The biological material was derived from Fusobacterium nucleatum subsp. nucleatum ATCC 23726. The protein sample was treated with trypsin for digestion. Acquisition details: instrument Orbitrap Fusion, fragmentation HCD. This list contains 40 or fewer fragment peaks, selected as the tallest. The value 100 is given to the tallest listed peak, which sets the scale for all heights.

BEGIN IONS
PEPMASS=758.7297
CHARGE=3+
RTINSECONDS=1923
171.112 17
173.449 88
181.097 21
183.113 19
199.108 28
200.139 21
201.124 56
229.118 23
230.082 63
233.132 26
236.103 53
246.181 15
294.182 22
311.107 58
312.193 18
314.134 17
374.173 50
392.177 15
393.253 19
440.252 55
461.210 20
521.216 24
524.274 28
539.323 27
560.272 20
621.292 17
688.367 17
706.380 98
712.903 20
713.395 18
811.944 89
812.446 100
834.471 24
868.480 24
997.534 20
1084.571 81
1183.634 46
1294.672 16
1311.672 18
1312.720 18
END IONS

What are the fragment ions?
- 171.112: int(PT-CO)
- 181.097: int(PT-H2O)
- 199.108: int(PT)
- 201.124: a(2)
- 229.118: b(2)
- 246.181: y(2)
- 294.182: int(LPT-H2O)
- 311.107: int(YM[Oxidation])
- 312.193: int(LPT)
- 314.134: int(PTD)
- 374.173: b(3)-H2O
- 392.177: b(3)
- 393.253: y(3)
- 440.252: int(PTLQ)
- 521.216: b(4)-H2O
- 560.272: int(PTDFV)
- 688.367: y(6)-H2O
- 706.380: y(6)
- 712.903: y(12)++
- 811.944: y(14)++
- 812.446: y(14)++ isotope
- 834.471: y(7)
- 868.480: y(15)++
- 997.534: y(8)
- 1084.571: y(9)
- 1183.634: y(10)
- 1294.672: y(11)-NH3
- 1311.672: y(11)

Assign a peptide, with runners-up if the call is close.
EVYM[Oxidation]LPTLQVSYKPTDFVK (99%)

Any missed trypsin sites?
No.

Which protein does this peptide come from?
Major outer membrane protein (HMPREF0397_1003, D5RCR8), residues 313 to 331.

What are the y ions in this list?
y2, y3, y6, y7, y8, y9, y10, y11, y12, y14 and y15.